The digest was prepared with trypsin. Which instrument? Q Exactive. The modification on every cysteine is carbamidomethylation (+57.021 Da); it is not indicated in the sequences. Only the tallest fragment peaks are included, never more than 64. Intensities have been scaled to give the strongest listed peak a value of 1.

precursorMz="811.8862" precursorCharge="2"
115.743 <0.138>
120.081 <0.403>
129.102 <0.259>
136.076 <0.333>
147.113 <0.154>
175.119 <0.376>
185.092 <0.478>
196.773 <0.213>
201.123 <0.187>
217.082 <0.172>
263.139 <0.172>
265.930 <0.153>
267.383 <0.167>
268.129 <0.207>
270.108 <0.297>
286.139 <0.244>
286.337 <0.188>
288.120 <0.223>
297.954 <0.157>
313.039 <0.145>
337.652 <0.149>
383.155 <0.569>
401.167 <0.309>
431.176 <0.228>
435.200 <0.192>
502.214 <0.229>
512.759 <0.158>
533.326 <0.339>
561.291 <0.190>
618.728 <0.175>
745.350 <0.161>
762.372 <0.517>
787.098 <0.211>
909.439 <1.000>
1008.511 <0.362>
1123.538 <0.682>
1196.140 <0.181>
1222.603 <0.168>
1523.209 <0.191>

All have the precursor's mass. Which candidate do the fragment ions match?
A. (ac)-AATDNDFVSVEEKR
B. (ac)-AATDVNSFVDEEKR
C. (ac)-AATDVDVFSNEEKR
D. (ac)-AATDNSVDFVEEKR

The answer is C, (ac)-AATDVDVFSNEEKR. The b and y ions that match come to 6 for A, 7 for B, 10 for C and 6 for D.

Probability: 99%
Labelled peaks: 909.44 = y7 | 1123.54 = y9 | 383.16 = b4-H2O | 762.37 = y6 | 185.09 = b2 | 120.08 = immonium F | 175.12 = y1 | 1008.51 = y8 | 401.17 = b4 | 270.11 = int ATD-H2O | 286.14 = b3 | 431.18 = int TDVD | 288.12 = int ATD | 268.13 = b3-H2O | 561.29 = y4 | 217.08 = int TD | 1222.60 = y10 | 745.35 = y6-NH3